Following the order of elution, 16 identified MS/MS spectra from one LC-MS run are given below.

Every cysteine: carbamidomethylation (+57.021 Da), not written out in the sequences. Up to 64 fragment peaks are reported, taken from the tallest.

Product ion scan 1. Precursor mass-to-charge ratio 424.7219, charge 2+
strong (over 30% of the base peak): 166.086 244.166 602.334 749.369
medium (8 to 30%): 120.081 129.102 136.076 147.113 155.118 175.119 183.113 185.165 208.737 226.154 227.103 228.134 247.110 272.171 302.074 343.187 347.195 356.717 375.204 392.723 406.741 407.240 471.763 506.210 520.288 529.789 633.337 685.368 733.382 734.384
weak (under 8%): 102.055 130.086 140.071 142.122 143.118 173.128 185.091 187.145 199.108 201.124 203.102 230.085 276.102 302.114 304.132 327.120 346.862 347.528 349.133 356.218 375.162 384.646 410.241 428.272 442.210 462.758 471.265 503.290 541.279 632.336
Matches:
#1 VM(+15.99)GAVMPK, probability 0.99
Error: -0.4 ppm
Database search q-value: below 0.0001
From protein: Aspartyl-tRNA amidotransferase (BSQ49_06545, A0A3Q8C9J4)
Residues whose order the peaks leave open: none
Matched peaks: 244.17: y2, 602.33: y6, 749.37: y7, 129.10: y1-H2O, 392.72: prec-CH4SO²⁺, 247.11: b2, 147.11: y1, 226.15: y2-H2O, 183.11: b2-CH4SO, 375.20: y3, 685.37: y7-CH4SO, 228.13: internal-GAV, 130.09: y1-NH3, 541.28: b6-CH4SO, 375.16: b4, 304.13: b3, 410.24: b5-CH4SO, 276.10: internal-M(+15.99)GA

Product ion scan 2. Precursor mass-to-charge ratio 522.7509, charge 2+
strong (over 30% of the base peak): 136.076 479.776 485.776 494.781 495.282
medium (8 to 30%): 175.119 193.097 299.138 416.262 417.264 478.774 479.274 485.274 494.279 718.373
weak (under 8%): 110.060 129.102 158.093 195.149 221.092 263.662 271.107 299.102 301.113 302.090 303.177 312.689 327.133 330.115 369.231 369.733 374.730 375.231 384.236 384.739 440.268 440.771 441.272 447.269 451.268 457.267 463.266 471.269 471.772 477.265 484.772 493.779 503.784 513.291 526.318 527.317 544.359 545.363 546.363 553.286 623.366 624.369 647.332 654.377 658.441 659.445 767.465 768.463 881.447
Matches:
#1 YYAGSENLK, probability 0.90
Error: -4.9 ppm
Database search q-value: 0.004
From protein: Alpha/beta hydrolase fold-3 domain-containing protein (BSQ49_08000, A0A3Q8CZH3)
Residues whose order the peaks leave open: G4-K9
Matched peaks: 136.08: imm Y, 299.14: a2, 718.37: y7, 485.27: y4-H2O, 129.10: y1-H2O, 327.13: b2, 647.33: y6, 881.45: y8

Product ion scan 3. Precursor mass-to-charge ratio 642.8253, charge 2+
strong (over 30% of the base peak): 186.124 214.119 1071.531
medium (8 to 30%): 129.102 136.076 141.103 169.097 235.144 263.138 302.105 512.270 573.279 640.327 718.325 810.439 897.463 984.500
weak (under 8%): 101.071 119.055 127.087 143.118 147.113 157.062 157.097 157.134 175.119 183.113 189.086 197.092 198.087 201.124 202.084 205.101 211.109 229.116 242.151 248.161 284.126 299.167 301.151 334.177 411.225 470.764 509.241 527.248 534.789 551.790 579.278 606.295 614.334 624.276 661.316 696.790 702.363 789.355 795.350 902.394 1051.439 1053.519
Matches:
#1 NVSSSGIQTYTK, probability 0.99
Error: +0.2 ppm
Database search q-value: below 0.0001
From protein: ABC transporter ATP-binding protein (BSQ49_00855, A0A3S6QRM8)
Residues whose order the peaks leave open: N1-V2, G6-I7
Matched peaks: 186.12: a2, 1071.53: y10, 214.12: b2, 136.08: imm Y, 984.50: y9, 897.46: y8, 129.10: y1-H2O, 640.33: y5, 810.44: y7, 512.27: y4, 411.23: y3, 147.11: y1, 248.16: y2, 301.15: b3, 1053.52: y10-H2O, 197.09: b2-NH3, 242.15: internal-IQ, 101.07: imm Q, 284.13: b3-NH3

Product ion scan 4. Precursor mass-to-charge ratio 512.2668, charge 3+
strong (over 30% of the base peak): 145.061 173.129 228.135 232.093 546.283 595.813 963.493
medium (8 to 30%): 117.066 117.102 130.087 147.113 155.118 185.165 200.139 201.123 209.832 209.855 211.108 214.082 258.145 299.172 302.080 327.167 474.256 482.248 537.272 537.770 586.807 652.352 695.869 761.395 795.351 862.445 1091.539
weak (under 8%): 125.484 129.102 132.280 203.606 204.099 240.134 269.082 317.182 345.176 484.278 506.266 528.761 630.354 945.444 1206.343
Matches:
#1 SGSIVQTTMRPTEK, probability 0.99
Error: -2.3 ppm
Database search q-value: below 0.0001
Residues whose order the peaks leave open: S1-G2, P11-E13
Matched peaks: 595.81: y10²⁺, 963.49: y8, 173.13: internal-SI-CO, 145.06: b2, 546.28: y9²⁺, 232.09: b3, 228.14: internal-VQ, 200.14: internal-VQ-CO, 537.77: y9-NH3²⁺, 117.07: a2, 537.27: y9-H2O²⁺, 862.45: y7, 147.11: y1, 1091.54: y9, 652.35: y11²⁺, 214.08: b3-H2O, 482.25: y8²⁺, 201.12: internal-SI, 130.09: y1-NH3, 761.40: y6, 474.26: y4, 586.81: y10-H2O²⁺, 695.87: y12²⁺, 258.15: y2-H2O, 327.17: b4-H2O, 129.10: y1-H2O, 317.18: a4, 204.10: a3, 506.27: prec-H2O³⁺, 345.18: b4, 630.35: y5

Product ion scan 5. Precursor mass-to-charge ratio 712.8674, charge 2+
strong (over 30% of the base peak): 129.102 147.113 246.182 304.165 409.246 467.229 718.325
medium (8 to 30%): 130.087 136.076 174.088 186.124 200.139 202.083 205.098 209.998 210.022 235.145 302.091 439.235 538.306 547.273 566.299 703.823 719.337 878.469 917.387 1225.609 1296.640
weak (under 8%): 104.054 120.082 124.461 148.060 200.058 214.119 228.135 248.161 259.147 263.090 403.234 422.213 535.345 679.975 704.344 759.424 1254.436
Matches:
#1 KASSYELVGDEVK, probability 0.99
Error: +0.5 ppm
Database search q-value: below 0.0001
From protein: Reductase (BSQ49_09130, A0A3S6QQG4)
Residues whose order the peaks leave open: S3-E6, L7-V8, G9-E11
Matched peaks: 129.10: y1-H2O, 246.18: y2, 147.11: y1, 1225.61: y11, 1296.64: y12, 136.08: imm Y, 547.27: y5, 130.09: y1-NH3, 200.14: b2, 878.47: b8, 759.42: y7, 704.34: prec-NH3²⁺

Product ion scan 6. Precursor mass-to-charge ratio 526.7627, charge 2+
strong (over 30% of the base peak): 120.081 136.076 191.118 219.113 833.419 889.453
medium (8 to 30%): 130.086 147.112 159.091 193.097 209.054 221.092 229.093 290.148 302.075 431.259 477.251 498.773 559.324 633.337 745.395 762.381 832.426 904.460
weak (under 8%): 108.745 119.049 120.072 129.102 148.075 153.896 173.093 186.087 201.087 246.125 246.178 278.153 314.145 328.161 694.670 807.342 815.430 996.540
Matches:
#1 YGSWQNAVK, probability 0.99
Error: +2.0 ppm
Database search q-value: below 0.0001
From protein: Peptidoglycan-binding protein LysM (BSQ49_02250, A0A3Q8CJR3)
Residues whose order the peaks leave open: N6-A7
Matched peaks: 136.08: imm Y, 889.45: y8, 221.09: b2, 832.43: y7, 559.32: y5, 745.40: y6, 147.11: y1, 193.10: a2, 159.09: imm W, 130.09: y1-NH3, 431.26: y4, 129.10: y1-H2O, 186.09: internal-NA, 246.18: y2, 807.34: b7, 314.15: internal-QNA

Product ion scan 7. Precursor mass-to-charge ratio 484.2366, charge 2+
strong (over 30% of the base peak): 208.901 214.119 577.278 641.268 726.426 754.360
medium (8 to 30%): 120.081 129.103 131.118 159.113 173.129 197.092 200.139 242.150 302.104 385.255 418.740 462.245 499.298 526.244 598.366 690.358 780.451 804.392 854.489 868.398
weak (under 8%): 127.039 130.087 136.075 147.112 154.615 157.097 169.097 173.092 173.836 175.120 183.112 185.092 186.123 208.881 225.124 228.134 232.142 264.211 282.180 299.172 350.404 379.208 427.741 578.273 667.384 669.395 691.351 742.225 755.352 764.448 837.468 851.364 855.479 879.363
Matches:
#1 VNIDM(+15.99)FGR, probability 0.99
Error: -0.7 ppm
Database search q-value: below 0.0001
Residues whose order the peaks leave open: none
Matched peaks: 214.12: b2, 641.27: y5, 754.36: y6, 690.36: y6-CH4SO, 462.25: y4-CH4SO, 868.40: y7, 197.09: b2-NH3, 526.24: y4, 120.08: imm F, 379.21: y3, 175.12: y1, 186.12: a2, 851.36: y7-NH3, 232.14: y2

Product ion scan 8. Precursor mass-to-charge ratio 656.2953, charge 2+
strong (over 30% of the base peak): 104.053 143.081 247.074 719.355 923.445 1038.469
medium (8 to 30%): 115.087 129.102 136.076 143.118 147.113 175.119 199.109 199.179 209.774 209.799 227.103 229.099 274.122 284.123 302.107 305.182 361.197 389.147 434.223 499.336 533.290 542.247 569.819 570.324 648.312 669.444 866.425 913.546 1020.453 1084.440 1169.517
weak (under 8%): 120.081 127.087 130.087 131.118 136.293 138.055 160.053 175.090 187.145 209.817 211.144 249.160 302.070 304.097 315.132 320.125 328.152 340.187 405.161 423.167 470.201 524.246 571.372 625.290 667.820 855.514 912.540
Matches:
#1 AAMDGFADVEGTK, probability 0.99
Error: -4.0 ppm
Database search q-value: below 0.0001
From protein: Threonine synthase (BSQ49_00340, A0A3S6QLX5)
Residues whose order the peaks leave open: G11-T12
Matched peaks: 1038.47: y10, 923.45: y9, 719.36: y7, 104.05: imm M, 143.08: b2, 247.07: internal-MD, 648.31: y6, 115.09: a2, 866.43: y8, 305.18: y3, 533.29: y5, 129.10: y1-H2O, 147.11: y1, 1169.52: y11, 434.22: y4, 389.15: b4, 1020.45: y10-H2O, 274.12: b3, 304.10: internal-MDG, 120.08: imm F, 320.13: internal-DGF, 130.09: y1-NH3

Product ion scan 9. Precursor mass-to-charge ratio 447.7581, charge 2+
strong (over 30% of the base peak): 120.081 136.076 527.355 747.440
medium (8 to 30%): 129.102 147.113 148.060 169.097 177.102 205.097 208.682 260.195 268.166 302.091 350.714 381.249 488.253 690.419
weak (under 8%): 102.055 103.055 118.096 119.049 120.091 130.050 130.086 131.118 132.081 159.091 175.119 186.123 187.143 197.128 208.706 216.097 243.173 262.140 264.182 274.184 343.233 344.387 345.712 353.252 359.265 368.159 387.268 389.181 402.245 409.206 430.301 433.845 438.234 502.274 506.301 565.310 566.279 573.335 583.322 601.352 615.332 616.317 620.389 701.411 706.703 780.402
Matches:
#1 FGYPAVLK, probability 0.99
Error: +0.6 ppm
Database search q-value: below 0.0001
From protein: N5-carboxyaminoimidazole ribonucleotide synthase (purK, A0A3S6QN33)
Residues whose order the peaks leave open: none
Matched peaks: 120.08: imm F, 136.08: imm Y, 527.36: y5, 747.44: y7, 268.17: internal-PAV, 205.10: b2, 690.42: y6, 147.11: y1, 129.10: y1-H2O, 169.10: internal-PA, 381.25: internal-PAVL, 260.20: y2, 177.10: a2, 359.27: y3, 130.09: y1-NH3, 264.18: y5²⁺, 389.18: internal-GYPA, 430.30: y4, 345.71: y6²⁺, 368.16: b3, 243.17: y2-NH3

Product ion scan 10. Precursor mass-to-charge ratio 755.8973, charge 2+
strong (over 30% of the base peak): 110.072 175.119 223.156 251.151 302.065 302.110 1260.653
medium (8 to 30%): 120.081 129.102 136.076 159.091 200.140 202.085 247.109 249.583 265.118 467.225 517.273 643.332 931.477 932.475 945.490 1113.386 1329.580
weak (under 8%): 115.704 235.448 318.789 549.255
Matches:
#1 HITDVSLLDLNDR, probability 0.90
Error: +0.9 ppm
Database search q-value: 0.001
From protein: ATP-dependent 6-phosphofructokinase (pfkA, A0A3S6QPA1)
Residues whose order the peaks leave open: H1-I2, T3-D4, V5-D9, L10-D12
Matched peaks: 1260.65: y11, 251.15: b2, 223.16: a2, 110.07: imm H, 175.12: y1, 517.27: y4, 467.23: b4

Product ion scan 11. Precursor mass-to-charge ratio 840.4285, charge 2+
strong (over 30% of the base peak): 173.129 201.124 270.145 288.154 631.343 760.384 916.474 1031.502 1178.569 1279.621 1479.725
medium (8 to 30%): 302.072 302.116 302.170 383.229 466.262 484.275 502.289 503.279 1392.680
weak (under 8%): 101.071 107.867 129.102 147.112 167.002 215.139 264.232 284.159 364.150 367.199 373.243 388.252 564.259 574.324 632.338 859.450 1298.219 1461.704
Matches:
#1 TVSLTFDGVEGADQIK, probability 0.99
Error: +0.6 ppm
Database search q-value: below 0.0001
From protein: Phosphoglucomutase (BSQ49_03095, A0A3Q8C8Z5)
Residues whose order the peaks leave open: T1-V2, Q14-I15
Matched peaks: 173.13: a2, 1178.57: y11, 201.12: b2, 1279.62: y12, 916.47: y9, 1031.50: y10, 270.15: b3-H2O, 760.38: y7, 631.34: y6, 288.15: b3, 1479.73: y14, 383.23: b4-H2O, 503.28: y4, 302.17: internal-SLT, 484.28: b5-H2O, 502.29: b5, 1392.68: y13, 284.16: internal-SLT-H2O, 388.25: y3, 147.11: y1, 859.45: y8, 574.32: y5, 1461.70: y14-H2O, 129.10: y1-H2O, 215.14: internal-LT, 364.15: internal-TFD, 101.07: imm Q

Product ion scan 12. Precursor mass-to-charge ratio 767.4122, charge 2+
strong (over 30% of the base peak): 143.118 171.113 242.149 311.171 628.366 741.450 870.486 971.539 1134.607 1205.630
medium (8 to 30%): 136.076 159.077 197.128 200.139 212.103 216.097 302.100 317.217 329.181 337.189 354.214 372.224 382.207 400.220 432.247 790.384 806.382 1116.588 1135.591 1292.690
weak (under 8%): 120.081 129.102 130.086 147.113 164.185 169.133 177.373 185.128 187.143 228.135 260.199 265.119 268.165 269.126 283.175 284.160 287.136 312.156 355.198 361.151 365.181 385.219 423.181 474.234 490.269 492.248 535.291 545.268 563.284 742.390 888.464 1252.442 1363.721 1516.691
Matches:
#1 GLASAYTELPVDGLK, probability 0.99
Error: +0.8 ppm
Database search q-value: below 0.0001
From protein: serine-type D-Ala-D-Ala carboxypeptidase (BSQ49_10235, A0A3Q8CZ66)
Residues whose order the peaks leave open: G1-L2, P10-V11
Matched peaks: 628.37: y6, 1134.61: y10, 971.54: y9, 171.11: b2, 143.12: a2, 311.17: b4-H2O, 741.45: y7, 242.15: b3, 870.49: y8, 1205.63: y11, 382.21: b5-H2O, 317.22: y3, 1292.69: y12, 136.08: imm Y, 372.22: a5, 329.18: b4, 400.22: b5, 197.13: internal-PV, 432.25: y4, 1116.59: y10-H2O, 159.08: internal-AS, 1363.72: y13, 129.10: y1-H2O, 147.11: y1, 265.12: internal-YT, 545.27: b6-H2O, 563.28: b6, 312.16: internal-PVD, 535.29: a6, 169.13: internal-PV-CO, 185.13: internal-LA, 260.20: y2, 130.09: y1-NH3

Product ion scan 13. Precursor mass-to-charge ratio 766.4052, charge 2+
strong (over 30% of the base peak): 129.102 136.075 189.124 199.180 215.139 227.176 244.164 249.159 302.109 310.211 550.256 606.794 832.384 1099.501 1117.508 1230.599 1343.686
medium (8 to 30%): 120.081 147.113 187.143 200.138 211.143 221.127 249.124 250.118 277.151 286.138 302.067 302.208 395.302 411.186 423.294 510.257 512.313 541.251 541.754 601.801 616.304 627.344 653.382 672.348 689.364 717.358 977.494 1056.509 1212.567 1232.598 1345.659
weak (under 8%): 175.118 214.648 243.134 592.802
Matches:
#1 KNPFETDPSTILIG, probability 0.90
Error: +1.9 ppm
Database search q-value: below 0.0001
From protein: Peptide deformylase (def, A0A3Q8CYS6)
Residues whose order the peaks leave open: K1-E5, P8-T10, I13-G14
Matched peaks: 1230.60: b11, 189.12: y2, 1343.69: b12, 227.18: internal-IL, 1099.50: b10-H2O, 1117.51: b10, 199.18: internal-IL-CO, 832.38: b7, 606.79: b11-H2O²⁺, 215.14: internal-TI, 550.26: b10-H2O²⁺, 187.14: internal-TI-CO, 689.36: a6, 616.30: b5, 286.14: internal-PST, 302.21: y3, 717.36: b6, 120.08: imm F, 672.35: b12²⁺

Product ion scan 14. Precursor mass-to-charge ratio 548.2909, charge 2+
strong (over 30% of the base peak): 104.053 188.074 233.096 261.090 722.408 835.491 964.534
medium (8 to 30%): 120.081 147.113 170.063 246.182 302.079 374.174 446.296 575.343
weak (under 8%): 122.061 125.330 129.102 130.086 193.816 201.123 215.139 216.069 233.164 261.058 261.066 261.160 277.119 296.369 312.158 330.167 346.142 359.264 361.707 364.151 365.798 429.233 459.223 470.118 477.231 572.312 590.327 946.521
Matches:
#1 MELFESLVK, probability 0.99
Error: -0.9 ppm
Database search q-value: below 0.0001
From protein: Phosphate acetyltransferase (BSQ49_03225, A0A3Q8CCL4)
Residues whose order the peaks leave open: none
Matched peaks: 261.09: b2, 233.10: a2, 835.49: y7, 722.41: y6, 104.05: imm M, 964.53: y8, 575.34: y5, 446.30: y4, 246.18: y2, 147.11: y1, 120.08: imm F, 374.17: b3, 477.23: internal-LFES, 129.10: y1-H2O, 277.12: internal-FE, 261.16: internal-LF, 364.15: internal-FES, 130.09: y1-NH3, 359.26: y3, 330.17: internal-ESL, 946.52: y8-H2O, 233.16: internal-LF-CO, 346.14: internal-FES-H2O, 429.23: internal-ESLV, 361.71: y6²⁺, 215.14: y4-NH3²⁺, 201.12: internal-SL

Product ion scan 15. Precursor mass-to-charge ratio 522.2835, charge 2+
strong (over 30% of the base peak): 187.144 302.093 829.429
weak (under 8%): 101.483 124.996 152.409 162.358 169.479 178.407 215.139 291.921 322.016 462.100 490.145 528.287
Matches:
#1 TIGLMSFFK, probability 0.90
Error: +0.3 ppm
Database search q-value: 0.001
From protein: Putative glycosyltransferase, exosortase G system-associated (BSQ49_04450, A0A3S6QXH8)
Residues whose order the peaks leave open: T1-I2, G3-M5, S6-K9
Matched peaks: 187.14: a2, 829.43: y7, 215.14: b2, 528.29: y4

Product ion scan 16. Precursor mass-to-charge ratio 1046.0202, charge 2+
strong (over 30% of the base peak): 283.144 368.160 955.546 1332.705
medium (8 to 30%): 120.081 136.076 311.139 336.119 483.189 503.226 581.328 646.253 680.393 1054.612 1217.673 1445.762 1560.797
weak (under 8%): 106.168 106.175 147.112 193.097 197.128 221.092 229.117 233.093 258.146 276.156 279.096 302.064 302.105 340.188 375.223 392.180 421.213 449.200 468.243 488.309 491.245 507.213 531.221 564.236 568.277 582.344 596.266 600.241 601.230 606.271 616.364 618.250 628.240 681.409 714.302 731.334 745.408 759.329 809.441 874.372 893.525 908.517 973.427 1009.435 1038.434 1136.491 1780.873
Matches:
#1 YFGYDIDYVPLEQLVEK, probability 0.99
Error: +0.5 ppm
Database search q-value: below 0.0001
From protein: DUF917 domain-containing protein (BSQ49_05980, A0A3S6QP33)
Residues whose order the peaks leave open: Y1-F2, P10-L11
Matched peaks: 955.55: y8, 283.14: a2, 1332.71: y11, 368.16: b3, 311.14: b2, 136.08: imm Y, 1054.61: y9, 483.19: internal-FGYD, 1217.67: y10, 336.12: internal-GYD, 646.25: b5, 1560.80: y13, 503.23: a4, 1445.76: y12, 680.39: internal-PLEQLV, 581.33: internal-PLEQL, 120.08: imm F, 616.36: y5, 468.24: internal-PLEQ, 488.31: y4, 375.22: y3, 276.16: y2, 628.24: b5-H2O, 1780.87: y15, 531.22: b4, 731.33: a6, 759.33: b6, 258.15: y2-H2O, 874.37: b7, 221.09: internal-GY, 449.20: internal-GYDI, 197.13: internal-VP, 279.10: internal-YD, 340.19: internal-PLE, 392.18: internal-YDI, 1136.49: b9, 618.25: a5, 745.41: y6, 193.10: internal-GY-CO, 229.12: internal-DI, 147.11: y1

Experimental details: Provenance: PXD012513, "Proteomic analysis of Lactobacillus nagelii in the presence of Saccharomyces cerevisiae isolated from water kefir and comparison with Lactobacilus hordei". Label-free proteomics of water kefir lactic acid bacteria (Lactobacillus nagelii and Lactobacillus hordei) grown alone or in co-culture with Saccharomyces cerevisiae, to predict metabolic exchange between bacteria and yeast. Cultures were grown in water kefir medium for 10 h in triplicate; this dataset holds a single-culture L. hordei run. Sample details: organism: Liquorilactobacillus hordei; strain: TMW 1.1822; material: whole culture cells; treatment: none (single culture); time: 10 hour; medium: water kefir medium. Digestion was done with trypsin. Run on Q Exactive HF, fragmented with HCD.